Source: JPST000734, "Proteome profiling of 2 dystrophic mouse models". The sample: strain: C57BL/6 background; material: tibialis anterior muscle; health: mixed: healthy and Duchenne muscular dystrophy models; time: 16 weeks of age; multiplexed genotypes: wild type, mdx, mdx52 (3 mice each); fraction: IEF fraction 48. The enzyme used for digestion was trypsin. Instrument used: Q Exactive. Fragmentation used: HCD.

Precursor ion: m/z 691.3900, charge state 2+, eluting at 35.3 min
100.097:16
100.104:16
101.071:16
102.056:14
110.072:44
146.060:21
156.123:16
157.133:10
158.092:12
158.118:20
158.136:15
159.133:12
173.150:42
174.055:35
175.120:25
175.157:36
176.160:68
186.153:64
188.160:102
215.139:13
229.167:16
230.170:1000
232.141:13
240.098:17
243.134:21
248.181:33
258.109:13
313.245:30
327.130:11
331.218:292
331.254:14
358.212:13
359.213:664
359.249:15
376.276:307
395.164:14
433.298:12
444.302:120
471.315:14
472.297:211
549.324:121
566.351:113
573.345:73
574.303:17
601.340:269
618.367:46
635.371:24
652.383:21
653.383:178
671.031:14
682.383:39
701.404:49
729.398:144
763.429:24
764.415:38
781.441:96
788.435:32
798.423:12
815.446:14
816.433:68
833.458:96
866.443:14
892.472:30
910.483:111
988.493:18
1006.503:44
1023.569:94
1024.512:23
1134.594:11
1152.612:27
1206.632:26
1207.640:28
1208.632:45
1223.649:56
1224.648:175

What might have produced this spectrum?
- (+229.16)-EIEQSW(+3.99)K(+229.16)	90%

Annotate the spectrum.
376.276 is y1, 566.351 is y2, 653.383 is y3, 781.441 is y4, 910.483 is y5, 1023.569 is y6, 359.213 is b1, 472.297 is b2, 601.340 is b3, 729.398 is b4, 816.433 is b5, 1006.503 is b6, 359.249 is y1-NH3, 549.324 is y2-NH3, 635.371 is y3-H2O, 763.429 is y4-H2O, 764.415 is y4-NH3, 892.472 is y5-H2O, 798.423 is b5-H2O, 988.493 is b6-H2O, 331.218 is a1, 444.302 is a2, 573.345 is a3, 701.404 is a4, 788.435 is a5, 682.383 is parent-H2O++, 215.139 is internal-IE-CO, 240.098 is internal-EQ-H2O, 243.134 is internal-IE, 258.109 is internal-EQ, 101.071 is imm(Q), 102.056 is imm(E), 230.170 is intact tag

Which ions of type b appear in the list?
b1, b2, b3, b4, b5 and b6.

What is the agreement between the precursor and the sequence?
The m/z should be 691.3900 in theory, so the error is 0.0 ppm.

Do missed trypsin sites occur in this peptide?
Zero.